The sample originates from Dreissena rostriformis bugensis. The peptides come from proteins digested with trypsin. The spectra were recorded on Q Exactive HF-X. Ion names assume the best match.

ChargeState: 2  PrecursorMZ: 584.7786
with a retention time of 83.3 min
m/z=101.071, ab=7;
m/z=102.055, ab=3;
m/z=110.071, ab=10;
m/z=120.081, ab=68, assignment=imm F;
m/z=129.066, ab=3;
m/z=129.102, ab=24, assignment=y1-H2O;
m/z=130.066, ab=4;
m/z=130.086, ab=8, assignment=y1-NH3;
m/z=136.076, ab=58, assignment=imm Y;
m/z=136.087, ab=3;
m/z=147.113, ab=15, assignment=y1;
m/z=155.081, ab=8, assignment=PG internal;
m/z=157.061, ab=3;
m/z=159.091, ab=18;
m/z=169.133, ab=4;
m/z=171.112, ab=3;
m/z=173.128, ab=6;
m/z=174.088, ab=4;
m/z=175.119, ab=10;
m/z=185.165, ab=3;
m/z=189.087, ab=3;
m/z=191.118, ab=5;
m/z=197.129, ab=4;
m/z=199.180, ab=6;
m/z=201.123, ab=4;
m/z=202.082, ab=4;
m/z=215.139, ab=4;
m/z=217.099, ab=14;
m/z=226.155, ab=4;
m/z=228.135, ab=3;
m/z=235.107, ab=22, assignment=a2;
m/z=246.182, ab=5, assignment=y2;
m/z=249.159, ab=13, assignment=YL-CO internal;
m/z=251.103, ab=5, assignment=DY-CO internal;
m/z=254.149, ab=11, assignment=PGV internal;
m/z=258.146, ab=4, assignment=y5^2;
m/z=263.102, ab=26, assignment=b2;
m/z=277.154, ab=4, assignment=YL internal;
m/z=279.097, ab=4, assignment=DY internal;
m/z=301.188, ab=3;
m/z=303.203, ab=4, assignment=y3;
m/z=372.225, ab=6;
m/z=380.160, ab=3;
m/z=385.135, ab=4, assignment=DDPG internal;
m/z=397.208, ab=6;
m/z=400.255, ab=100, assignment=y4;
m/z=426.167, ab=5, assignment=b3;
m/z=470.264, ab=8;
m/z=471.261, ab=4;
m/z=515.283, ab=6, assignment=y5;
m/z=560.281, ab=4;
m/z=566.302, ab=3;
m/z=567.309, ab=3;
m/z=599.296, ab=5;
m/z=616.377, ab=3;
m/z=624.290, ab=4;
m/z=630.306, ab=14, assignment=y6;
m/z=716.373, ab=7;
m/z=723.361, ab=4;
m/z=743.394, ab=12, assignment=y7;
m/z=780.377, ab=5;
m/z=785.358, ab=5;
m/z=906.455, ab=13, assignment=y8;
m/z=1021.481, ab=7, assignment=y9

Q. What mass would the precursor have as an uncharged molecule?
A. Neutral mass = 2 × (m/z − 1.00728) = 1167.543 Da.

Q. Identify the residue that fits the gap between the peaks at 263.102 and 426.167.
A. The spacing comes out at 163.065. That corresponds to tyrosine (Y), residue mass 163.063.

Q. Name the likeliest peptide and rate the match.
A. FDYLDDPGVK [99%]

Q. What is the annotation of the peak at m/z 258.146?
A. m/z 258.146 = y5^2; the last 5 residues (DPGVK), charge 2+.